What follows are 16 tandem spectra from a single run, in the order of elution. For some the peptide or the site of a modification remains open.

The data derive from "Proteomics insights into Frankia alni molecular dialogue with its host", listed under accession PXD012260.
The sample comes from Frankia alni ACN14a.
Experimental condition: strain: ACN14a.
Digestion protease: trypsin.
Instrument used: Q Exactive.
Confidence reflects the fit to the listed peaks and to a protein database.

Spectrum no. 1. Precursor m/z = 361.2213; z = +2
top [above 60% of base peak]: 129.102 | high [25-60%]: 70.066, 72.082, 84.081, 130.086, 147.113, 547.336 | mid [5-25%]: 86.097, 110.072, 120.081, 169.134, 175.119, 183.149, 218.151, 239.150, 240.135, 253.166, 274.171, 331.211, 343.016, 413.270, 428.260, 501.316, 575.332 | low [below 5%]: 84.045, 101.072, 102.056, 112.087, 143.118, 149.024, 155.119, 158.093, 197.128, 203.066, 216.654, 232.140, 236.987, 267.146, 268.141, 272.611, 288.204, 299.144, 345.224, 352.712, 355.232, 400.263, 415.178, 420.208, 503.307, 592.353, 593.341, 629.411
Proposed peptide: unassigned

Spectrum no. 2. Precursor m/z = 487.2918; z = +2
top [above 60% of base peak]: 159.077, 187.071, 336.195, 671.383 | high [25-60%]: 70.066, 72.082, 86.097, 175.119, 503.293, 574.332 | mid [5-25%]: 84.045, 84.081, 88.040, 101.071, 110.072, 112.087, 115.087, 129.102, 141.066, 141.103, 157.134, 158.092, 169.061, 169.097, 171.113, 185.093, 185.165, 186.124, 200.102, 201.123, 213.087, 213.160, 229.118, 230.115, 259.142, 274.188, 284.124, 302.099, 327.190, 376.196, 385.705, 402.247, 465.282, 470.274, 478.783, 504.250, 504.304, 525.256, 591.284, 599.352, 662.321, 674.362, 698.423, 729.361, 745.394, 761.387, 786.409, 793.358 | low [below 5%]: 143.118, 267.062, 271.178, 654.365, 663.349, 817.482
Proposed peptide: RLTEVVTR
Assignment confidence: 0.70
Peak identities: 72.082: imm V | 84.045: imm E-18 | 86.097: imm L/I | 112.087: imm R-17 | 158.092: y1-17 | 175.119: y1 | 259.142: y2-17 | 478.783: precursor-17(2+) | 599.352: b5 | 698.423: b6 | 817.482: y7
Apparently also in the isolation window: DADPATQVR (2+), giving 187.071: b2 | 274.188: y2 | 302.099: b3 | 402.247: y3 | 503.293: y4 | 574.332: y5 | 671.383: y6 | 786.409: y7

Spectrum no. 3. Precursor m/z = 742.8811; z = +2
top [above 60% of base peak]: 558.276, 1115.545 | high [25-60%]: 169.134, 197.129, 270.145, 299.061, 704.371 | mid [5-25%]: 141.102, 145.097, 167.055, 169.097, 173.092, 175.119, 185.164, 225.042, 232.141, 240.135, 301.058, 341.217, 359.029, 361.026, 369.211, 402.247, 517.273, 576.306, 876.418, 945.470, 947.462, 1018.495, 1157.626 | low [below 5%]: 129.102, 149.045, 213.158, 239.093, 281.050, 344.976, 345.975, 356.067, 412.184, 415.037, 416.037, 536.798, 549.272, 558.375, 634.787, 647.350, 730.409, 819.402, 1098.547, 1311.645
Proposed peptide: unassigned

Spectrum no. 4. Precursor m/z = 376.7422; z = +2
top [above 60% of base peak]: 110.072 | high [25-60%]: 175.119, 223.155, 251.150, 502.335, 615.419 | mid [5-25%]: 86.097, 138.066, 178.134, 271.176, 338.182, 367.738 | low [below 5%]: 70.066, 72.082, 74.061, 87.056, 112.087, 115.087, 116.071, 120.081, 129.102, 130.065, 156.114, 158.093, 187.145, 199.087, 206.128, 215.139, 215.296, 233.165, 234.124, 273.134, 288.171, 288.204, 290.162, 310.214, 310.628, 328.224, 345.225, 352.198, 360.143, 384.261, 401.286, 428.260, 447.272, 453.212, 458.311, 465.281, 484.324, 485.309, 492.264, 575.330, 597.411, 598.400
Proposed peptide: unknown

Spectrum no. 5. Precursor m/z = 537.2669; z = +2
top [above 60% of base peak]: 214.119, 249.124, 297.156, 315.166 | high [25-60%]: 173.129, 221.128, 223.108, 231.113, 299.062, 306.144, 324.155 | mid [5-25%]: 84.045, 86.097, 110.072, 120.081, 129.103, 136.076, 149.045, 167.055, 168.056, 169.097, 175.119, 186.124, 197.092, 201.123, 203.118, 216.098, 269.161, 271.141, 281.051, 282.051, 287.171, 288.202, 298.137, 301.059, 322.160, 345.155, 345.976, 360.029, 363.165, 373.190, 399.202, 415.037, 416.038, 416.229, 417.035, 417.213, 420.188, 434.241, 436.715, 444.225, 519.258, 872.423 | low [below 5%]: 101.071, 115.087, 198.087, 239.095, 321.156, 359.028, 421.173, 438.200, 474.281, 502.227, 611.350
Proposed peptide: no confident match

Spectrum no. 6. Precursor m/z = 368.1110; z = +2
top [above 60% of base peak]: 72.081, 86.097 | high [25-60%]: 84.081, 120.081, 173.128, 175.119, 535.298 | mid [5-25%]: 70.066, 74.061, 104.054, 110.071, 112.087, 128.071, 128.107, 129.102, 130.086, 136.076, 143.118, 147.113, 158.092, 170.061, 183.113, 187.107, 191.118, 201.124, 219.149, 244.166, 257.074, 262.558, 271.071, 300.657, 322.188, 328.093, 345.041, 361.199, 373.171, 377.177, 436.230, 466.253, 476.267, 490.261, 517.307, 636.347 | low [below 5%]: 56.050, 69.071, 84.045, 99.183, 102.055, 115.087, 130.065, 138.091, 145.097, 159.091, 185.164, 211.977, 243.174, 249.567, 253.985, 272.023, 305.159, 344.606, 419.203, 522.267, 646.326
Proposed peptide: none found

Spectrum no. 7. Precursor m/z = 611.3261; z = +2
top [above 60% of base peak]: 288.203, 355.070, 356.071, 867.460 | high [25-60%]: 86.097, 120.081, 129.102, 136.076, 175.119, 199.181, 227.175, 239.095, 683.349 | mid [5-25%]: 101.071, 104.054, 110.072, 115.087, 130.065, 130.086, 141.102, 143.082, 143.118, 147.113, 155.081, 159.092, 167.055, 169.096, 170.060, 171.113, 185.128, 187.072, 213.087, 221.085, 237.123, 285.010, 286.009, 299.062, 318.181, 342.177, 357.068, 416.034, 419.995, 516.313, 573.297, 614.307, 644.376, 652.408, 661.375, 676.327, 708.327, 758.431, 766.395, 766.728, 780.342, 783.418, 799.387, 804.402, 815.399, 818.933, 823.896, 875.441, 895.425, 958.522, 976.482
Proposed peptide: no peptide assigned

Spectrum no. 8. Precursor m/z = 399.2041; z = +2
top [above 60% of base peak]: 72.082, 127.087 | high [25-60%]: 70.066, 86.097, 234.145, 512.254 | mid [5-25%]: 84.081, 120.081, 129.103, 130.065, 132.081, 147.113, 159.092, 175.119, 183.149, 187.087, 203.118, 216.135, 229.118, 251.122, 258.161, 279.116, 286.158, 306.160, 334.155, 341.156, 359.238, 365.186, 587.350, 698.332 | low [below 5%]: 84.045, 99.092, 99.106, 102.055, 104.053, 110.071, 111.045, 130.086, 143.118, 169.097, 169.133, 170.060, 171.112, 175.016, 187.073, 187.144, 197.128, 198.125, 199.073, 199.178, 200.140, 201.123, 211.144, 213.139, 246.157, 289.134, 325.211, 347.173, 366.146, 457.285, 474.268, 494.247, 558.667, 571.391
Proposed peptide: unknown

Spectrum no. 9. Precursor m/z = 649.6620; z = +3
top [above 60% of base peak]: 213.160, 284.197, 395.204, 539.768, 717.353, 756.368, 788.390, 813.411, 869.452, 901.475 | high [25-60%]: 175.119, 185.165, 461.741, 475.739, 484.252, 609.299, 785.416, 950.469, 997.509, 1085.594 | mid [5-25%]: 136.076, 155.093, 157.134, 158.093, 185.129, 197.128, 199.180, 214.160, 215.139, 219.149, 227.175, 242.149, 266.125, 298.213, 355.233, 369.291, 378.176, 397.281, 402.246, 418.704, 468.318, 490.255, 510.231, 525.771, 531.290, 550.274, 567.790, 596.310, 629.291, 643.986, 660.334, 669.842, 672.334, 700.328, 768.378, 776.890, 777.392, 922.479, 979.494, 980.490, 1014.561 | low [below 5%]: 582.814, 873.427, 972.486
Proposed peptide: not identified

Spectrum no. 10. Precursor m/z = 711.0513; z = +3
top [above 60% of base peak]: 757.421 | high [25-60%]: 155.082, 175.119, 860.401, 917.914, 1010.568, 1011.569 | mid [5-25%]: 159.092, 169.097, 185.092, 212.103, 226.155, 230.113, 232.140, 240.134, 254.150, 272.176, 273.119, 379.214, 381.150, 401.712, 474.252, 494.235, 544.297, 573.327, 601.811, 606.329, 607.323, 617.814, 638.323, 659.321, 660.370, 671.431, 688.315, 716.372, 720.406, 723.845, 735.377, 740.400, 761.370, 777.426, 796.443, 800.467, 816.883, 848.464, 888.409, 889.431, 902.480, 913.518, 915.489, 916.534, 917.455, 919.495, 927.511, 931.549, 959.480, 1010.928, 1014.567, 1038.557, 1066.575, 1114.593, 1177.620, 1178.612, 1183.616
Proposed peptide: KLDILGLYLATNQAAM(+15.99)SHR
Assignment confidence: 0.25
Peak identities: 175.119: y1 | 688.315: y6 | 916.534: b8

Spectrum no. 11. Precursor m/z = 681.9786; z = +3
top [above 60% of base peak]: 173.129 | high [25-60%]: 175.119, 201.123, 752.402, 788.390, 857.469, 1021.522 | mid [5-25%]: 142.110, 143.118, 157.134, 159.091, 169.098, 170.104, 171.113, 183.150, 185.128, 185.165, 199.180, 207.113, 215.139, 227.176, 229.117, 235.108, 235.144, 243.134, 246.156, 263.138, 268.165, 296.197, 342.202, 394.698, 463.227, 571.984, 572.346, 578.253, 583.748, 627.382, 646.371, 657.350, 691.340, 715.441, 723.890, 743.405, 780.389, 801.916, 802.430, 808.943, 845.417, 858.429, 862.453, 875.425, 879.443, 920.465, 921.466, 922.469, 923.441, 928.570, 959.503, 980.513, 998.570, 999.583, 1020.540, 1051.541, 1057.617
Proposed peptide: no peptide assigned

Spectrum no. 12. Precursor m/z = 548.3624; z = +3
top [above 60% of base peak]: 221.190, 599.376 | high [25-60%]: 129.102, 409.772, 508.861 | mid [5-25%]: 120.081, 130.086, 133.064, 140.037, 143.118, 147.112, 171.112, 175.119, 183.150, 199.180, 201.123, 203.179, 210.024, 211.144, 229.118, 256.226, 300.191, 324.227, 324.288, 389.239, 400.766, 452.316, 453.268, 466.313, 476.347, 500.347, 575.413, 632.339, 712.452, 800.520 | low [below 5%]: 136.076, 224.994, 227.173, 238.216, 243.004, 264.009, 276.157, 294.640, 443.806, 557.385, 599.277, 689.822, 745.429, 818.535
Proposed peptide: not identified

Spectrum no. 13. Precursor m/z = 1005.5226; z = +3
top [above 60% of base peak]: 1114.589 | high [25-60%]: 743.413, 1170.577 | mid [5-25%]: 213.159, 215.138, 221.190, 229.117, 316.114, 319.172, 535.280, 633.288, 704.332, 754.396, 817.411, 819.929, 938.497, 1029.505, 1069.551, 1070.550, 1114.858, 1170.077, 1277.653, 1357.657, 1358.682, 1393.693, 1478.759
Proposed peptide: no confident match

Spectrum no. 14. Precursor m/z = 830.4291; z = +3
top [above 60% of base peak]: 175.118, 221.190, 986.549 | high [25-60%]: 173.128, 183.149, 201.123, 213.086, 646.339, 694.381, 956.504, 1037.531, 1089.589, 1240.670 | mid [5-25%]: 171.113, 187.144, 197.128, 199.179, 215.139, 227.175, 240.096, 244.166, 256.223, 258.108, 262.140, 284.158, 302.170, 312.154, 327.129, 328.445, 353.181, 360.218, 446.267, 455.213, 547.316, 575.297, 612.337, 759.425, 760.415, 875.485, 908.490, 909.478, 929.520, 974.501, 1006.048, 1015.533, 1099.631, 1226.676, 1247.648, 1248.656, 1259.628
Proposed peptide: not identified

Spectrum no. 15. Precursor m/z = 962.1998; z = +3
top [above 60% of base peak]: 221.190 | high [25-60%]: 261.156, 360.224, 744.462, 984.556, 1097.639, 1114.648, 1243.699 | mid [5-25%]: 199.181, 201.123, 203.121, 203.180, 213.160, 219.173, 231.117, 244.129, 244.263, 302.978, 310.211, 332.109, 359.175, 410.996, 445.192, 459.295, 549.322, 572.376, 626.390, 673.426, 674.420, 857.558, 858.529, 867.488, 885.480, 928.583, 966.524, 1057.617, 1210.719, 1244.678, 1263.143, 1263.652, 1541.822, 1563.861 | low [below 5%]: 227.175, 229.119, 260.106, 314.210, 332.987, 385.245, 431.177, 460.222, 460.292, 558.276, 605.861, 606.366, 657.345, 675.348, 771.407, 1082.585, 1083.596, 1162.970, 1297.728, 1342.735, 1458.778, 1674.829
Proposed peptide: unidentified
Some peaks fit a peptide that may have been co-isolated: VMQTSKPLVIISEDVEGEALATLVVNK (3+), giving 231.117: b2 | 261.156: y2 | 359.175: b3 | 360.224: y3 | 459.295: y4 | 460.222: b4 | 572.376: y5 | 673.426: y6 | 675.348: b6 | 744.462: y7 | 928.583: y9 | 984.556: b9 | 1097.639: b10 | 1114.648: y11 | 1210.719: b11 | 1541.822: b14

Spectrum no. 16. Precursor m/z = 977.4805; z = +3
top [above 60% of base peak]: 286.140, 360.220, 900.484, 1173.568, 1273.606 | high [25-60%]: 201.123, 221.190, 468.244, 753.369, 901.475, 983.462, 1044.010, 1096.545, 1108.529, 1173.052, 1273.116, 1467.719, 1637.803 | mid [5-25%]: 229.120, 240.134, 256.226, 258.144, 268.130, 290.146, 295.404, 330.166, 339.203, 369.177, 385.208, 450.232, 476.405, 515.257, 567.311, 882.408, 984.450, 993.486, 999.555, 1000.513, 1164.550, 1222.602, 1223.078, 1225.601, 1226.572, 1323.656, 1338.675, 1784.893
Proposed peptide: not identified